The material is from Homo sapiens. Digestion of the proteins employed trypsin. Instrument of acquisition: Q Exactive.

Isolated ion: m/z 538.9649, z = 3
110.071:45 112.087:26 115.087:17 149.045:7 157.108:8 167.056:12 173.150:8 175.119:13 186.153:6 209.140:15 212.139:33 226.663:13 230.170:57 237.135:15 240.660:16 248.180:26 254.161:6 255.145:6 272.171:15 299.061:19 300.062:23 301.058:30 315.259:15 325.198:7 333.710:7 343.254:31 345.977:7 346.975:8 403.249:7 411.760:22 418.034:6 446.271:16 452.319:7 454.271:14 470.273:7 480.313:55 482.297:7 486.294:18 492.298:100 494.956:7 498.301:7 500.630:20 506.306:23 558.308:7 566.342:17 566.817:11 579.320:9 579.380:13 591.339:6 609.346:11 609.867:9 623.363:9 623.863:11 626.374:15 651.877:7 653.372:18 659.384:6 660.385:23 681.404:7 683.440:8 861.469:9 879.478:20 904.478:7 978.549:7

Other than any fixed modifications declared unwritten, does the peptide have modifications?
Yes, report a TMT 6/10/11-plex tag on the N-terminus and phosphorylation on S6.

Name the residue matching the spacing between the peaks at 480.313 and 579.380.
Observed difference: 99.067. Matching residue: valine (V). Residue mass: 99.068.

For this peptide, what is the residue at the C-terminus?
It is arginine (R).

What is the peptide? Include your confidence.
[+229.1629]-IHVSRS[+79.9663]PTRPR [confident, 99%]

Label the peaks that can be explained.
  175.12 y1
  272.17 y2
  626.37 y5
  343.25 b1
  480.31 b2
  240.66 b2 2+
  579.38 b3
  333.71 b4 2+
  411.76 b5 2+
  157.11 y1-H2O
  254.16 y2-H2O
  255.15 y2-NH3
  609.35 y5-NH3
  403.25 b5-NH3 2+
  446.27 b6-H3PO4 2+
  315.26 a1
  452.32 a2
  506.31 precursor-H3PO4 3+
  110.07 H immonium
  112.09 R-NH3 immonium
  230.17 intact tag

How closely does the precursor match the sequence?
Compared with the calculated m/z (538.9645), the error amounts to +0.7 ppm.